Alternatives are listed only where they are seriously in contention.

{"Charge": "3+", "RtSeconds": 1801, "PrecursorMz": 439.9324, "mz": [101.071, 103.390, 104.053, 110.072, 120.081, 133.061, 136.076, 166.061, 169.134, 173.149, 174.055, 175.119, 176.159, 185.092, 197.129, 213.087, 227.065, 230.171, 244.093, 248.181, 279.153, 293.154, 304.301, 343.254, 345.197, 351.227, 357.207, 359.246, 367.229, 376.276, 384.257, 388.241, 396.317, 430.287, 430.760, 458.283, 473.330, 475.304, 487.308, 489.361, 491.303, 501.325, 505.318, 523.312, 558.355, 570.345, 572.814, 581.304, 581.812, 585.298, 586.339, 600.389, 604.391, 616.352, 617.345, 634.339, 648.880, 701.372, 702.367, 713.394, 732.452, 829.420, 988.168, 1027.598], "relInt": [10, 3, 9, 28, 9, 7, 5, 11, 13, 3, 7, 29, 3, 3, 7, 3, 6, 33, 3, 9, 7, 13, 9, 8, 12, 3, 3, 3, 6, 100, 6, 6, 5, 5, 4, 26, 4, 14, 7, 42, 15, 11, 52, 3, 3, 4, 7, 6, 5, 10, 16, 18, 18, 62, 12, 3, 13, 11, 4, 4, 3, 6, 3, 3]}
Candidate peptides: {"[+229.1629]-DLQDQLK[+229.1629]": 0.98}
Modifications: a TMT 6/10/11-plex tag on the N-terminus and a TMT 6/10/11-plex tag on K7
Molecular formula: C52[13C]8H102N12[15N]2O18
Calculated monoisotopic mass: 1316.7706 Da
Precursor error: +3.6 ppm
Bonds covered: 6 of 6
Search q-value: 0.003
Observed mass: 1316.775 Da
Order not fixed by the main ion series: none
Assignments: 101.071 is imm. Q, 230.171 is whole tag, 345.197 is b1, 359.246 is y1-NH3, 376.276 is y1, 430.287 is a2, 430.760 is y5^2, 458.283 is b2, 489.361 is y2, 558.355 is a3, 586.339 is b3, 600.389 is y3-NH3, 701.372 is b4, 732.452 is y4, 829.420 is b5

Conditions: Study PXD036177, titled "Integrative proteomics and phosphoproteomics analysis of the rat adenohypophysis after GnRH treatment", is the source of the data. The sample was obtained from Rattus norvegicus. Recorded for this sample: material: adenohypophysis; multiplexed conditions: negative control and GnRH (gonadorelin) treated. The peptides result from digestion with trypsin. The mass spectrometer used was Q Exactive HF, with HCD as the fragmentation method.